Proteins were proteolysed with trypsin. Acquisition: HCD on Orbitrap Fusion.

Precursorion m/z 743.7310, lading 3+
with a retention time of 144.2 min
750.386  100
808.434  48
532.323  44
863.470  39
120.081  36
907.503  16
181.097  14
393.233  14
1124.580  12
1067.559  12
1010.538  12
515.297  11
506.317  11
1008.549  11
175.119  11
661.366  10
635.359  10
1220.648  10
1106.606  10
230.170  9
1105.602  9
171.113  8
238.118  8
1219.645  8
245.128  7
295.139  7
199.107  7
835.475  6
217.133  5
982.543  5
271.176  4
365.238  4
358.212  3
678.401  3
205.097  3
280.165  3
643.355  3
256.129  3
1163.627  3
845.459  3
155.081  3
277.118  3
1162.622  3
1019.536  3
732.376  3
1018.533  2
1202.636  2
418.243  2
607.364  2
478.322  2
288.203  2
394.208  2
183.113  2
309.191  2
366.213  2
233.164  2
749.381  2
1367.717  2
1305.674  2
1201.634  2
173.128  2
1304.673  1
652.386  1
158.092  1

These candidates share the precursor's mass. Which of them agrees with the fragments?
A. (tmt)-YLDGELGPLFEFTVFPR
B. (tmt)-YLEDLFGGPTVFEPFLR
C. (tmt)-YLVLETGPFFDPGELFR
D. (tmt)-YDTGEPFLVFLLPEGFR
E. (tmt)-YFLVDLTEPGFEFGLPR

Final answer: B, (tmt)-YLEDLFGGPTVFEPFLR.

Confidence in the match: 0.99
Labelled peaks: 120.081 -> imm(F); 155.081 -> int GP; 158.092 -> y1-NH3; 171.113 -> int PT-CO; 175.119 -> y1; 181.097 -> int PT-H2O; 199.107 -> int PT; 205.097 -> int FG; 217.133 -> int PF-CO; 230.170 -> cleaved tag; 238.118 -> int GPT-H2O; 245.128 -> int PF; 256.129 -> int GPT; 271.176 -> y2-NH3; 277.118 -> int FE; 288.203 -> y2; 358.212 -> int PFL; 365.238 -> a1; 393.233 -> b1; 418.243 -> y3-NH3; 478.322 -> a2; 506.317 -> b2; 515.297 -> y4-NH3; 532.323 -> y4; 607.364 -> a3; 635.359 -> b3; 643.355 -> y5-H2O; 661.366 -> y5; 732.376 -> b4-H2O; 750.386 -> b4; 808.434 -> y6; 835.475 -> a5; 845.459 -> b5-H2O; 863.470 -> b5; 907.503 -> y7; 982.543 -> a6; 1008.549 -> y8; 1010.538 -> b6; 1067.559 -> b7; 1105.602 -> y9; 1106.606 -> y9 isotope; 1124.580 -> b8; 1162.622 -> y10; 1163.627 -> y10 isotope; 1201.634 -> y11-H2O; 1202.636 -> y11-H2O isotope; 1219.645 -> y11; 1220.648 -> y11 isotope; 1304.673 -> b10-H2O; 1305.674 -> b10-H2O isotope